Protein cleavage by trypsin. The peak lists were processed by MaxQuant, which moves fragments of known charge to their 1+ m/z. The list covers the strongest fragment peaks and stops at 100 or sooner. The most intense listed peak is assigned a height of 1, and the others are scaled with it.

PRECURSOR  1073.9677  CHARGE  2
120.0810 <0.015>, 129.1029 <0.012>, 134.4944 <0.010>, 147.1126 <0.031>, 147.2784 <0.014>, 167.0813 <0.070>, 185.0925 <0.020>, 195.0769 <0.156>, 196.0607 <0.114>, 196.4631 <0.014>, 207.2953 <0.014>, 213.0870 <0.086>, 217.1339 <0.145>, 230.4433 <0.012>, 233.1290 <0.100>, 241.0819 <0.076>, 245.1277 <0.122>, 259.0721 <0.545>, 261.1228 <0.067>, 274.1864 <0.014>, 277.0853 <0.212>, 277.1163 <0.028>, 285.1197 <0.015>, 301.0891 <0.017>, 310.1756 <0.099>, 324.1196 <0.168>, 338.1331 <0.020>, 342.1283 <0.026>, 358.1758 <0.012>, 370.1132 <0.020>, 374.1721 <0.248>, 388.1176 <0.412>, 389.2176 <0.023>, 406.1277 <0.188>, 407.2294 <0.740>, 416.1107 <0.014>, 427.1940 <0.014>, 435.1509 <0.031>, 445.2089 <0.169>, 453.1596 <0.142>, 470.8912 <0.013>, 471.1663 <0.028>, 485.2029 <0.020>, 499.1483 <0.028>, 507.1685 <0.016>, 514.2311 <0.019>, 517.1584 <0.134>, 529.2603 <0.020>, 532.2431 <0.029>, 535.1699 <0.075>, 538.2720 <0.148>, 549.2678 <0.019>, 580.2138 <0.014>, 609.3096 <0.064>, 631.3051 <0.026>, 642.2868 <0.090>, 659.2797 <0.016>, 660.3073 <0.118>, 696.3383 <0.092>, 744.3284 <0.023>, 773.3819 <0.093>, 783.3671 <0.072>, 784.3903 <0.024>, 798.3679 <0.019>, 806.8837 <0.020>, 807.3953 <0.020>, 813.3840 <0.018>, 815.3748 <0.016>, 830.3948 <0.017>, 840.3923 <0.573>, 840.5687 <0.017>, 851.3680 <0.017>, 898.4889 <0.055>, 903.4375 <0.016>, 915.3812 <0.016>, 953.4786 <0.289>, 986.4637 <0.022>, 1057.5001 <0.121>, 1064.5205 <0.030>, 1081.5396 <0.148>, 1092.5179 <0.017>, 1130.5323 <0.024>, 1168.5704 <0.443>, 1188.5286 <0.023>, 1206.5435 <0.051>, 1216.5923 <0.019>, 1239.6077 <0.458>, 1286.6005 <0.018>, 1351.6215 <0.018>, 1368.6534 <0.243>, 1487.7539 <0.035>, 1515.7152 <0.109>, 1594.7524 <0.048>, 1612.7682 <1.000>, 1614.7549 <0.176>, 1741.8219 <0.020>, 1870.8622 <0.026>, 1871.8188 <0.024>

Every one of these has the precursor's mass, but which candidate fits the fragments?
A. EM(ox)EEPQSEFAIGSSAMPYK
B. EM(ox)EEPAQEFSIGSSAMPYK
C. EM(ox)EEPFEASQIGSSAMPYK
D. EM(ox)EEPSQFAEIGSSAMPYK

Candidate C, EM(ox)EEPFEASQIGSSAMPYK. Matched b and y fragment ions: 17 for A, 17 for B, 21 for C and 17 for D.

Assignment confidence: 0.99
Fragment annotation:
ion	m/z
y1	147.11
y2	310.18
y3	407.23
y4	538.27
y5	609.31
y6	696.34
y7	783.37
y8	840.39
y9	953.48
y10	1081.54
y11	1168.57
y12	1239.61
y13	1368.65
y14	1515.72
y15	1612.77
y15^2	806.88
y16	1741.82
y17	1870.86
b2	277.09
b3	406.13
b4	535.17
y1-H2O	129.10
y3-H2O	389.22
y10-NH3	1064.52
y13-NH3	1351.62
y15-H2O	1594.75
y15-NH3^2	798.37
b2-CH4SO	213.09
b2-H2O	259.07
b3-CH4SO	342.13
b3-H2O	388.12
b4-H2O	517.16
internal-PF-CO	217.13
internal-PY-CO	233.13
internal-PF	245.13
internal-PY	261.12
internal-FE	277.12
internal-EPF	374.17
internal-PFEA	445.21
internal-PFEAS	532.24
imm(F)	120.08